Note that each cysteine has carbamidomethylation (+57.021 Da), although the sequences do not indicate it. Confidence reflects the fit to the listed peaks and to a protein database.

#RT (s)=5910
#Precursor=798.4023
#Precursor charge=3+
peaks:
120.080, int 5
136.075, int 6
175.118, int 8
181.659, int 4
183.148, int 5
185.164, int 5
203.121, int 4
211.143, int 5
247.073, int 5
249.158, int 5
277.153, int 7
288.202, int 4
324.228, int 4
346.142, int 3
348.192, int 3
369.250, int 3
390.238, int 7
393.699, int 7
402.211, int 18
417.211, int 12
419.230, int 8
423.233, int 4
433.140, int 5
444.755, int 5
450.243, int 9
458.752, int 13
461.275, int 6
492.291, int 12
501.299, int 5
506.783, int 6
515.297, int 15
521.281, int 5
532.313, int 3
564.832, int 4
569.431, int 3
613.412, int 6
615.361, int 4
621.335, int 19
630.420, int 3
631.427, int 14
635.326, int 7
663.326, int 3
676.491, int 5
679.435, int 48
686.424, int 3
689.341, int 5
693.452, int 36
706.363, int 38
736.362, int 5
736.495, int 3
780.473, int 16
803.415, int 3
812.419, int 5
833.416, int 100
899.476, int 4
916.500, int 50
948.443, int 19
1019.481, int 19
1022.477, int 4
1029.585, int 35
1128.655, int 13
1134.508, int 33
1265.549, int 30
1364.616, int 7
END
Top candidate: ALHQANAPLLVMDADPDEGFIR
Reliability: 99%
Cleavages seen: 17 of 21; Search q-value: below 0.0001; Protein's organism: Mycobacterium tuberculosis; Observed mass: 2392.185 Da; Residues whose order the peaks leave open: A1-Q4, G19-F20
Labelled peaks: 120.080 imm F; 175.118 y1; 183.148 int. PL-28; 211.143 int. PL; 247.073 int. MD; 288.202 y2; 324.228 int. PLL; 346.142 int. VMD; 393.699 b8-17^2; 402.211 b8^2; 417.211 y7^2; 433.140 int. MDAD; 450.243 b4; 458.752 b9^2; 492.291 y4; 506.783 b10-17^2; 515.297 b10^2; 521.281 b5; 564.832 b11^2; 621.335 y5; 635.326 b6; 689.341 b7-17; 706.363 b7; 736.362 y6; 803.415 b8; 833.416 y7; 899.476 b9-17; 916.500 b9; 948.443 y8; 1019.481 y9; 1029.585 b10; 1128.655 b11; 1134.508 y10; 1265.549 y11; 1364.616 y12

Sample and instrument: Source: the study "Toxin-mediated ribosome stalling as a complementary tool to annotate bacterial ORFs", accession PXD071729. Source species: Mycobacterium tuberculosis H37Rv. The protease here was trypsin. Acquisition was done on Orbitrap Eclipse.